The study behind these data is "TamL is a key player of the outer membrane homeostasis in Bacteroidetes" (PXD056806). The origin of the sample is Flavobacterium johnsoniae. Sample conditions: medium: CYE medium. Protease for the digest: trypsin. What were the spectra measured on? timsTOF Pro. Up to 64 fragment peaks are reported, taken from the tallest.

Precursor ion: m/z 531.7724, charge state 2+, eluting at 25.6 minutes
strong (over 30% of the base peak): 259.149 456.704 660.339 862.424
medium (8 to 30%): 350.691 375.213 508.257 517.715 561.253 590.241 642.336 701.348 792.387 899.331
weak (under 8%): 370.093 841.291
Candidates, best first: {"TVAMGSIGGGGR": 0.60}
Measured neutral mass: 1061.530 Da
Interpreted peaks: [(660.339, "b7"), (862.424, "y10"), (642.336, "b7-H2O")]